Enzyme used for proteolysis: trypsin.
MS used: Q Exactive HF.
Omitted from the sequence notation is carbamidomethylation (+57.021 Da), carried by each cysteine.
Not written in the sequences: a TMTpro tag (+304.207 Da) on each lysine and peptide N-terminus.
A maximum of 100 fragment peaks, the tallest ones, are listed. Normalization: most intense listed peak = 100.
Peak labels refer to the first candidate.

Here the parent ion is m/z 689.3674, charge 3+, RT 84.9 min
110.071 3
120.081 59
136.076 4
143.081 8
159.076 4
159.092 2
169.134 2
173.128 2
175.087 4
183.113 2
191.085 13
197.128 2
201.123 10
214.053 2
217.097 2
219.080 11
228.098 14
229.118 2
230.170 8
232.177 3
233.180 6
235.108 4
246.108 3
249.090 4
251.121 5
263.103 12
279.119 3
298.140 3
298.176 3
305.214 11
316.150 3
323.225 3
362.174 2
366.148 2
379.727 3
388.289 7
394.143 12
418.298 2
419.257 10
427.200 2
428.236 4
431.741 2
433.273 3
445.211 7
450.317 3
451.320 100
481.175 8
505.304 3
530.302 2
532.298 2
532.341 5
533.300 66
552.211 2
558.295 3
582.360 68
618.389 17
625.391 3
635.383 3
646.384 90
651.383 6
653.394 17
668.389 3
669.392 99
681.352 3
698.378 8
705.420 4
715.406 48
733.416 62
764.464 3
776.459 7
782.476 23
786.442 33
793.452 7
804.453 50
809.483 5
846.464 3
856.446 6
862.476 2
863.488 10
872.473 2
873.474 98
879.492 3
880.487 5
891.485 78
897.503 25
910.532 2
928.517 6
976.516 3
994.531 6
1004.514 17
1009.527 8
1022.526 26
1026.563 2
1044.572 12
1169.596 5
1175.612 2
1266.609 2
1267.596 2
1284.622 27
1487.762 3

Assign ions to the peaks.
F immonium at 120.081 | internal-SA at 159.076 | internal-LS-CO at 173.128 | internal-LS-H2O at 183.113 | internal-SM-CO at 191.085 | internal-LS at 201.123 | internal-SM at 219.080 | internal-SAS-H2O at 228.098 | internal-DL at 229.118 | internal-FD-CO at 235.108 | internal-SAS at 246.108 | internal-MF-CO at 251.121 | internal-FD at 263.103 | internal-MF at 279.119 | internal-DLS-H2O at 298.140 | whole tag at 305.214 | internal-DLS at 316.150 | internal-SMF at 366.148 | internal-MFD at 394.143 | b1 at 419.257 | y1 at 451.320 | internal-SMFD at 481.175 | a2 at 505.304 | b2 at 533.300 | y2 at 582.360 | a3 at 618.389 | b3 at 646.384 | y3-H2O at 651.383 | y3 at 669.392 | a4 at 705.420 | b4-H2O at 715.406 | b4 at 733.416 | y4-H2O at 764.464 | a5 at 776.459 | y4 at 782.476 | b5-H2O at 786.442 | b5 at 804.453 | a6 at 863.488 | b6-H2O at 873.474 | y5-H2O at 879.492 | b6 at 891.485 | y5 at 897.503 | a7 at 994.531 | b7-H2O at 1004.514 | b7 at 1022.526 | y6-H2O at 1026.563 | y6 at 1044.572 | b8 at 1169.596 | y7 at 1175.612 | b9-H2O at 1266.609 | b9-NH3 at 1267.596 | b9 at 1284.622

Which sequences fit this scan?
{"NNLSASMFDLSMK": "99%"}

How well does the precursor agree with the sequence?
The m/z calculates to 689.3684, so the error is -1.4 ppm.

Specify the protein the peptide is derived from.
Rab11 family-interacting protein 5 (Rab11fip5, A0A0G2K1W1), residues 171 to 183.

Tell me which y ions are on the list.
y1, y2, y3, y4, y5, y6 and y7.

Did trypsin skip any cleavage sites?
Zero.